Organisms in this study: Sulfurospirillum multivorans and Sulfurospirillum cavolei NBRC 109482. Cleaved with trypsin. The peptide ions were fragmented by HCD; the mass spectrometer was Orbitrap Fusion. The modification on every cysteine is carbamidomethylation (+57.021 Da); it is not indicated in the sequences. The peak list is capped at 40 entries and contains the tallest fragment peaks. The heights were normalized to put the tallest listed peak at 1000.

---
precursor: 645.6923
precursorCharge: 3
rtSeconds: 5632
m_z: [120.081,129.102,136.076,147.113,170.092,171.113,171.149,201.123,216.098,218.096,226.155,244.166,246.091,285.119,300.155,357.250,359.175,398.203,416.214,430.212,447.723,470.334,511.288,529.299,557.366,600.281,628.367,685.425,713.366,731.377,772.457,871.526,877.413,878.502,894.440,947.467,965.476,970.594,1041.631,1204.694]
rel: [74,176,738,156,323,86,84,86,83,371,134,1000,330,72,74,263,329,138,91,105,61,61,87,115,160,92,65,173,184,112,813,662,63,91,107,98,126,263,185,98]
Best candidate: NMLATSLYAVVSQSLLPK
Posterior probability: 99%
PTMs: none; Monoisotopic mass: 1934.0547 Da; Precursor error: +0.2 ppm; Intensity explained: 86%; Cleavages seen: 14 of 17; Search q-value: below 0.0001; Source protein: Twitching motility protein PilT (pilT, A0AA86E1R3); Order not fixed by the main ion series: N1-M2, T5-L7
Peak annotations: y1 (147.113); y2 (244.166); y3 (357.250); y4 (470.334); y5 (557.366); y6 (685.425); y7 (772.457); y8 (871.526); y9 (970.594); y10 (1041.631); y11 (1204.694); b2 (246.091); b3 (359.175); b4 (430.212); b7 (731.377); b8 (894.440); b9 (965.476); y1-H2O (129.102); y2-H2O (226.155); b6-H2O (600.281); b7-H2O (713.366); b8-NH3 (877.413); b9-H2O (947.467); a2 (218.096); int. AV (171.113); int. SL (201.123); int. SQ (216.098); int. SQSL (416.214); immonium Y (136.076)